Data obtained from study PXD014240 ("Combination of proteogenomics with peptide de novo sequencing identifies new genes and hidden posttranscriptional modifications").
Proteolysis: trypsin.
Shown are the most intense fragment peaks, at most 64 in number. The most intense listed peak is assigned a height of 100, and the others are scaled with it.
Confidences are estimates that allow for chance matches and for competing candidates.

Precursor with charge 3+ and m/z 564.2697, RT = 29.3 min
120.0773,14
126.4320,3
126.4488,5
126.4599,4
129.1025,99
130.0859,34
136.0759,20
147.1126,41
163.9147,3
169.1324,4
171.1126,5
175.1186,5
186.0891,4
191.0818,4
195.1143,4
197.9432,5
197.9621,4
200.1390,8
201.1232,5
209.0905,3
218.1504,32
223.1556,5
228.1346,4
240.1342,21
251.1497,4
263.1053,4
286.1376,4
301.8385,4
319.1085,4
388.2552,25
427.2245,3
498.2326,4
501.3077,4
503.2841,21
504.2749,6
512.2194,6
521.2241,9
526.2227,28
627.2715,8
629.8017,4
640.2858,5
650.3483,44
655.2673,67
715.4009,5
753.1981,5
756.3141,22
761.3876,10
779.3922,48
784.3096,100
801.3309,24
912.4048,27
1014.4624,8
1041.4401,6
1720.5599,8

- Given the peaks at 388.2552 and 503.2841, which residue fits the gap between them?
  A difference of 115.0289 is observed; it matches aspartate (D), residue mass 115.0269.

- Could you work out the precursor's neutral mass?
  Applying (m/z − 1.00728) × 3 yields 1689.787 Da.

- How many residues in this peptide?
  14 residues in total.

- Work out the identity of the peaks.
  y1 = 147.1126, y2 = 218.1504, y4 = 388.2552, y5 = 503.2841, y6 = 650.3483, y7 = 779.3922, b4 = 526.2227, b5 = 655.2673, b6 = 784.3096, b7 = 912.4048, b8 = 1041.4401, b8++ = 521.2241, y1-H2O = 129.1025, y1-NH3 = 130.0859, y2-H2O = 200.1390, y2-NH3 = 201.1232, y7-H2O = 761.3876, b8-H2O++ = 512.2194, a4 = 498.2326, a5 = 627.2715, a6 = 756.3141, internal-GL = 171.1126, internal-DGL = 286.1376

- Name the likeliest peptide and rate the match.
  * [Gln->pyro-Glu]-QREEEEKEFDGLAK (99%)

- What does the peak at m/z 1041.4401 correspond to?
  The ion at m/z 1041.4401 is b8, corresponding to the first 8 residues (QREEEEKE), charge 1+.

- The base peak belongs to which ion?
  m/z 784.3096 corresponds to b6, i.e. the first 6 residues (QREEEE), charge 1+.

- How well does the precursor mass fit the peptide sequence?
  We calculate m/z 564.2688, so the error is +1.6 ppm.